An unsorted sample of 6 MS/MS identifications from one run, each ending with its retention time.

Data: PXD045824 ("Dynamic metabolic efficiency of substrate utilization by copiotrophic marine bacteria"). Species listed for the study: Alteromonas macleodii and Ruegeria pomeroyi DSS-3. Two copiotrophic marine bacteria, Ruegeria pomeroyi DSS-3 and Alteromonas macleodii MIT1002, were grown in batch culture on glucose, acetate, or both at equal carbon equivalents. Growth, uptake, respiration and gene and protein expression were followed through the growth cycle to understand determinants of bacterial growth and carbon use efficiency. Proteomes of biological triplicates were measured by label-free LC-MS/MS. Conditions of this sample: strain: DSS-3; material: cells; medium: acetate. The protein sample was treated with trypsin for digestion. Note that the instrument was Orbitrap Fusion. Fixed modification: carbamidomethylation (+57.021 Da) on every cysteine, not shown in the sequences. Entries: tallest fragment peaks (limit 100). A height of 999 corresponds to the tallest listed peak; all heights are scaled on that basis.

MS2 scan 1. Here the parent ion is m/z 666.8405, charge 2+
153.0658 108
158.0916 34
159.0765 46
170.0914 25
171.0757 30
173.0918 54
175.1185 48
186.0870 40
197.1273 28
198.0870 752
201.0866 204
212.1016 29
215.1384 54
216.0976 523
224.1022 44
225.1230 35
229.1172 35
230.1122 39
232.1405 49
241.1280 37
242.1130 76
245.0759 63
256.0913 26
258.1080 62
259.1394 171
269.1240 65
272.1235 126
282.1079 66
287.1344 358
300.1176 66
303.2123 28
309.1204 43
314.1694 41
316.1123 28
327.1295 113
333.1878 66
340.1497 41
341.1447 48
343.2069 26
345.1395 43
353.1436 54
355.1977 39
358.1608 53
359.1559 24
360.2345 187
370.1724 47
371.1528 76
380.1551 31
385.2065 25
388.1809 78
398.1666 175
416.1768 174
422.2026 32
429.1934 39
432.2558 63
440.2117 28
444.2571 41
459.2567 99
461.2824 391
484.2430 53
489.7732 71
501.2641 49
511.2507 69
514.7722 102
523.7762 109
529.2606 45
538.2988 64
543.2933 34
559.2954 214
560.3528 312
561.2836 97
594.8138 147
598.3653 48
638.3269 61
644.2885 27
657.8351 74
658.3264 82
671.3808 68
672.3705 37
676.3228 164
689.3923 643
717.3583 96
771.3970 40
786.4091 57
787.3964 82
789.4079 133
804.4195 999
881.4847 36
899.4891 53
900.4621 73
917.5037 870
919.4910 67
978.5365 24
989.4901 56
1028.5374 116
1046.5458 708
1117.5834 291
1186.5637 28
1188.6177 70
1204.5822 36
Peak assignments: y2 (303.2123), y3 (360.2345), y4 (461.2824), y5 (560.3528), y6 (689.3923), y7 (804.4195), y8 (917.5037), y8 2+ (459.2567), y9 (1046.5458), y9 2+ (523.7762), y10 (1117.5834), y10 2+ (559.2954), y11 (1188.6177), y11 2+ (594.8138), y12 2+ (638.3269), b3 (216.0976), b4 (287.1344), b5 (416.1768), b6 (529.2606), b7 (644.2885), b12 (1186.5637), y3-NH3 (343.2069), y4-NH3 (444.2571), y6-H2O (671.3808), y6-NH3 (672.3705), y7-H2O (786.4091), y7-NH3 (787.3964), y8-H2O (899.4891), y9-H2O (1028.5374), y9-H2O 2+ (514.7722), b3-H2O (198.0870), b4-H2O (269.1240), b5-H2O (398.1666), b6-H2O (511.2507), a4 (259.1394), a5 (388.1809), a6 (501.2641), p-H2O 2+ (657.8351), p-NH3 2+ (658.3264), internal SA (159.0765), internal AE-CO (173.0918), internal AE (201.0866), internal SAA-H2O (212.1016), internal LD (229.1172), internal SAA (230.1122), internal DE (245.0759), internal AAE (272.1235), internal AEL (314.1694), internal ELD-H2O (340.1497), internal ELD (358.1608), internal SAAE (359.1559), internal AAEL (385.2065)
Peptide matches: {"GSAAELDEVTGRK": "99%"}
Elution time: 53.9 minutes

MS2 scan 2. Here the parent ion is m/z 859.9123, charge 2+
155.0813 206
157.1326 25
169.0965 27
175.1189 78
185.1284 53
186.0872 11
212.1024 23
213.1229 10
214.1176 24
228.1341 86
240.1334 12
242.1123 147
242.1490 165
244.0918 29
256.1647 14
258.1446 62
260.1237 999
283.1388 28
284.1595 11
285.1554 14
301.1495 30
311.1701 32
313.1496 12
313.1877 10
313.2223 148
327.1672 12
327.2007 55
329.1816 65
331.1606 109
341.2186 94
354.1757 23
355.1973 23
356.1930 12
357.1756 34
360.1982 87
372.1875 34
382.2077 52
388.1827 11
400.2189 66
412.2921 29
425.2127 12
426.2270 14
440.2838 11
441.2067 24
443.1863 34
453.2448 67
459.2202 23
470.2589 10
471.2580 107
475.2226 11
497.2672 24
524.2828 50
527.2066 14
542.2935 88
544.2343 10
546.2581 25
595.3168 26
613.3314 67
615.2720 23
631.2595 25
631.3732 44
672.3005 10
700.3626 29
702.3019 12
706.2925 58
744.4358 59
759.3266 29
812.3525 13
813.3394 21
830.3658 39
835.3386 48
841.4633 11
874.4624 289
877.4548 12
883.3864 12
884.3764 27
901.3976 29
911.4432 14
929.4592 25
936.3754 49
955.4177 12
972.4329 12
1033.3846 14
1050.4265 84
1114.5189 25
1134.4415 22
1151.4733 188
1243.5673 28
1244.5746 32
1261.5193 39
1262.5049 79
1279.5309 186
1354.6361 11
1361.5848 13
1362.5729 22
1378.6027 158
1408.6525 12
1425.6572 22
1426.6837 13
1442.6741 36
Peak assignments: y1 (175.1189), y3 (360.1982), y4 (475.2226), y5 (546.2581), y6 (706.2925), y7 (835.3386), y8 (936.3754), y9 (1050.4265), y10 (1151.4733), y11 (1279.5309), y12 (1378.6027), b2 (185.1284), b3 (242.1490), b4 (341.2186), b5 (440.2838), b12 (1244.5746), y9-NH3 (1033.3846), y10-NH3 (1134.4415), y11-H2O (1261.5193), y11-NH3 (1262.5049), y11-H2O 2+ (631.2595), y12-NH3 (1361.5848), y14-NH3 2+ (759.3266), a2 (157.1326), a4 (313.2223), a5 (412.2921), internal AGV (228.1341), internal GVV (256.1647), internal VQT-H2O (311.1701), internal VVQ (327.2007), internal VQT (329.1816)
Peptide matches: {"LAGVVQTNTECADNAR": "99%"}
Elution time: 53.3 minutes

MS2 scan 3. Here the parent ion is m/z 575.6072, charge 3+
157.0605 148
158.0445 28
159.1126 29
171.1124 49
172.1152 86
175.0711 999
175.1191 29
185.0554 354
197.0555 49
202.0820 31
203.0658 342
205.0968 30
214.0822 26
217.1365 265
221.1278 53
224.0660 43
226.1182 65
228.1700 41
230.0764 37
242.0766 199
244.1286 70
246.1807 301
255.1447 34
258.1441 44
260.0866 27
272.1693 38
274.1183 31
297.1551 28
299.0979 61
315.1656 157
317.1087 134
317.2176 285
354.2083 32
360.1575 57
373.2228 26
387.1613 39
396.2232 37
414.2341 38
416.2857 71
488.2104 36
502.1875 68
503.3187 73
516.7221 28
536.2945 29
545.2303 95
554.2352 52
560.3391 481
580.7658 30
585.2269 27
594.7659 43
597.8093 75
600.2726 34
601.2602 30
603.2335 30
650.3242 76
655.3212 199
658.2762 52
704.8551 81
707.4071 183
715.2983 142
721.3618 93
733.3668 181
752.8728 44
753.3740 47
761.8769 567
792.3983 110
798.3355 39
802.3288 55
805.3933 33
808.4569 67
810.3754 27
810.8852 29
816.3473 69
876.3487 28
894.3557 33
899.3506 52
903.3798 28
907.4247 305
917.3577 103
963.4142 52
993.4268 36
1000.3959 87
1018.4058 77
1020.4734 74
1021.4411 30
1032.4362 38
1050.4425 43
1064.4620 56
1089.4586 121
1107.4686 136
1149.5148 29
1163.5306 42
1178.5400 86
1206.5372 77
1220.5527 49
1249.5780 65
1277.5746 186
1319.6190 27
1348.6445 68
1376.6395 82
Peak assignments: y2 (246.1807), y3 (317.2176), y3 2+ (159.1126), y4 (416.2857), y5 (503.3187), y6 (560.3391), y7 (707.4071), y7 2+ (354.2083), y8 (808.4569), y11 2+ (597.8093), y12 2+ (655.3212), y13 2+ (704.8551), y14 2+ (733.3668), y15 2+ (761.8769), y16 2+ (805.3933), b2 (203.0658), b3 (260.0866), b4 (317.1087), b8 (802.3288), b9 (917.3577), b10 (1018.4058), y2-H2O (228.1700), y15-H2O 2+ (752.8728), b2-H2O (185.0554), b3-H2O (242.0766), b4-H2O (299.0979), b9-H2O (899.3506), b10-H2O (1000.3959), b12-NH3 2+ (603.2335), a2 (175.0711), internal VA (171.1124), internal SGG (202.0820), internal FG (205.0968), internal GSV-H2O (226.1182), internal GSV (244.1286), internal SVA (258.1441), internal GSVA (315.1656), internal DRD (387.1613), internal RDDT (488.2104), internal DRDD (502.1875), y15-H2O 2+ iso1 (753.3740)
Peptide matches: {"DSGGVDRDDTFGSVAVK": "99%"}
Elution time: 65.7 minutes

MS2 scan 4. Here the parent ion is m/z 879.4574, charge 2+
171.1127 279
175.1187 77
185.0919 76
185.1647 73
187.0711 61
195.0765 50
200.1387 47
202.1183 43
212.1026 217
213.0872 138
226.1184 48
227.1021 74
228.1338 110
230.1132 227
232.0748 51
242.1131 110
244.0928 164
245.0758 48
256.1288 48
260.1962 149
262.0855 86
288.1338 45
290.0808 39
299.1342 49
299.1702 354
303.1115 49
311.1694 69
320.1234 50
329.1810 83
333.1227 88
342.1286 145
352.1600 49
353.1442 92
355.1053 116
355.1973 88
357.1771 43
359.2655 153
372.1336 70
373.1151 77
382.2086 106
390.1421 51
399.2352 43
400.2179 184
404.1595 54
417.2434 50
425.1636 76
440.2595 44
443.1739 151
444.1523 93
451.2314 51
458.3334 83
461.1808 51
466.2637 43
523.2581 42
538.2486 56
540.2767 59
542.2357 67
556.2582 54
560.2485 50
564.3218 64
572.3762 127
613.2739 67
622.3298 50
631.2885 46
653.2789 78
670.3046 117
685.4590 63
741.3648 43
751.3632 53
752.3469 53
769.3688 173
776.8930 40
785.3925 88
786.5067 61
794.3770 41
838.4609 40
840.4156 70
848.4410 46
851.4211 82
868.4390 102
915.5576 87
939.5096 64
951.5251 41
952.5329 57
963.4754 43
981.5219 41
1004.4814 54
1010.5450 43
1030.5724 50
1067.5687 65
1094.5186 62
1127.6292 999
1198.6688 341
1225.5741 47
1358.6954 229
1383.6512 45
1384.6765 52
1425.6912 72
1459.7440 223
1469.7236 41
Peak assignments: y2 (260.1962), y3 (359.2655), y4 (458.3334), y5 (572.3762), y6 (685.4590), y7 (786.5067), y8 (915.5576), y9 (1030.5724), y10 (1127.6292), y10 2+ (564.3218), y11 (1198.6688), y12 (1358.6954), y13 (1459.7440), b2 (171.1127), b3 (299.1702), b4 (400.2179), b5 (560.2485), b6 (631.2885), y14-H2O 2+ (785.3925), b4-H2O (382.2086), b5-H2O (542.2357), b6-H2O (613.2739), internal PD-CO (185.0919), internal VQ-CO (200.1387), internal QT-CO (202.1183), internal QT-H2O (212.1026), internal PD (213.0872), internal VQ (228.1338), internal QT (230.1132), internal CA (232.0748), internal DE (245.0758), internal TC (262.0855), internal VQT-H2O (311.1694), internal VQT (329.1810), internal TCA (333.1227), internal PDE (342.1286), internal QTC-H2O (372.1336), internal QTC (390.1421), internal PDET (443.1739), internal CAPD (444.1523), internal QTCA (461.1808), internal PDETL (556.2582), internal PDETLN (670.3046)
Peptide matches: {"AVQTCAPDETLNVVLK": "99%"}
Elution time: 91.1 minutes

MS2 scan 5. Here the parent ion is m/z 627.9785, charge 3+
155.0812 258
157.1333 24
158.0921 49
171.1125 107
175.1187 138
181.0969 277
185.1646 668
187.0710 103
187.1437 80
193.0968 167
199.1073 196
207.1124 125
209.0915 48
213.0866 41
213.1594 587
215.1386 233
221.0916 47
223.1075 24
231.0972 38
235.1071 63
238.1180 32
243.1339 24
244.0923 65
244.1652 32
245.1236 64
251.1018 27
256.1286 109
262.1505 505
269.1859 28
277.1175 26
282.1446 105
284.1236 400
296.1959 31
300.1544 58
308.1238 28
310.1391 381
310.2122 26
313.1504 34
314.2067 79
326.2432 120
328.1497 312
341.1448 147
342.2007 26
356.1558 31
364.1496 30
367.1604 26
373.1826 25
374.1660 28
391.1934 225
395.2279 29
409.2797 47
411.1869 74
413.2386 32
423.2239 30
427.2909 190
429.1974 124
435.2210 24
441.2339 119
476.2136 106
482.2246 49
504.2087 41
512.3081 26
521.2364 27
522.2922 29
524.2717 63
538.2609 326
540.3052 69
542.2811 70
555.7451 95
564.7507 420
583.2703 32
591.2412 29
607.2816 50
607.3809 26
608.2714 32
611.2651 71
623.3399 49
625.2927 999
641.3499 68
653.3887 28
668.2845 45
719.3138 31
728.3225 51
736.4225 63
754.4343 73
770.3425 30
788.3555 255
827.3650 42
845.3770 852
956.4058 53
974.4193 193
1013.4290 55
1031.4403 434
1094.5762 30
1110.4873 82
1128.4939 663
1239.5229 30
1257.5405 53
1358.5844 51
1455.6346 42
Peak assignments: y1 (175.1187), y2 (262.1505), y3 (391.1934), y4 (538.2609), y5 (625.2927), y5 2+ (313.1504), y6 (788.3555), y7 (845.3770), y8 (974.4193), y9 (1031.4403), y10 (1128.4939), y10 2+ (564.7507), y11 (1257.5405), y12 (1358.5844), y13 (1455.6346), y13 2+ (728.3225), b2 (213.1594), b3 (326.2432), b4 (427.2909), b7 (754.4343), b11 (1094.5762), y1-NH3 (158.0921), y2-NH3 (245.1236), y3-H2O (373.1826), y3-NH3 (374.1660), y4-NH3 (521.2364), y5-H2O (607.2816), y5-NH3 (608.2714), y6-H2O (770.3425), y7-H2O (827.3650), y8-H2O (956.4058), y9-H2O (1013.4290), y10-H2O (1110.4873), y10-H2O 2+ (555.7451), y11-H2O (1239.5229), y13-H2O 2+ (719.3138), b4-H2O (409.2797), b6-H2O (607.3809), b7-H2O (736.4225), a2 (185.1646), internal PG (155.0812), internal TP-CO (171.1125), internal TP-H2O (181.0969), internal GE (187.0710), internal IT-CO (187.1437), internal GY-CO (193.0968), internal TP (199.1073), internal SF-CO (207.1124), internal TE-H2O (213.0866), internal IT (215.1386), internal GY (221.0916), internal YS-CO (223.1075), internal TE (231.0972), internal SF (235.1071), internal GEG (244.0923), internal YS (251.1018), internal FE (277.1175), internal TPT-H2O (282.1446), internal EPG (284.1236), internal VIT-H2O (296.1959), internal TPT (300.1544), internal GYS (308.1238), internal PTE-H2O (310.1391), internal VIT (314.2067), internal PTE (328.1497), internal PGEG (341.1448), internal SFE (364.1496), internal ITPT (413.2386), internal TPTE (429.1974), internal PTEPG (482.2246), internal PGEGY (504.2087), internal PGEGYS (591.2412), internal PTEPGE (611.2651)
Peptide matches: {"LVITPTEPGEGYSFESR": "99%"}
Elution time: 90.6 minutes

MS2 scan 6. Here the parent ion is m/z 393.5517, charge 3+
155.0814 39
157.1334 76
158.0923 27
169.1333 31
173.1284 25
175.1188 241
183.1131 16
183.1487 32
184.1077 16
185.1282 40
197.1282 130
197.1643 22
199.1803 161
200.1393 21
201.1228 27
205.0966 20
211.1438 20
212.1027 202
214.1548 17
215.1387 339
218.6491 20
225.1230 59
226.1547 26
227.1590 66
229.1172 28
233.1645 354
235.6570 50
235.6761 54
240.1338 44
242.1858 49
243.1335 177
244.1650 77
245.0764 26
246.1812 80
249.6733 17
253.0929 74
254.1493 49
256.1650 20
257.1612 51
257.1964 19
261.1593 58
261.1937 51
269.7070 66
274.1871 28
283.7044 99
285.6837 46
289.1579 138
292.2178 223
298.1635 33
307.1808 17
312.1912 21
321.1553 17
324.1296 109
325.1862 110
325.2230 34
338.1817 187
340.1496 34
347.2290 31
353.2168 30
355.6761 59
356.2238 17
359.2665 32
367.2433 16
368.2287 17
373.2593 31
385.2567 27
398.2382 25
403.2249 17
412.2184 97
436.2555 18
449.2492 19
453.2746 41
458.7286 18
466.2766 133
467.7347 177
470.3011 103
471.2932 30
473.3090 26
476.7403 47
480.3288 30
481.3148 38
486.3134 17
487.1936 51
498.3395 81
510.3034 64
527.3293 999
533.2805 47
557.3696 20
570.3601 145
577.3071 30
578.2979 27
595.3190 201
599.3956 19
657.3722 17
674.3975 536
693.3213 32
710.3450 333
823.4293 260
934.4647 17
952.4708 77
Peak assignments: y1 (175.1188), y2 (338.1817), y3 (466.2766), y4 (595.3190), y4 2+ (298.1635), y5 (710.3450), y5 2+ (355.6761), y6 (823.4293), y6 2+ (412.2184), y7 (952.4708), y7 2+ (476.7403), y8 2+ (533.2805), y1-NH3 (158.0923), y2-NH3 (321.1553), y3-NH3 (449.2492), y4-H2O (577.3071), y4-NH3 (578.2979), y4-H2O 2+ (289.1579), y5-NH3 (693.3213), y7-H2O (934.4647), y7-H2O 2+ (467.7347), a2 (199.1803)
Peptide matches: {"ILELDEKYR": "99%"}
Elution time: 65.8 minutes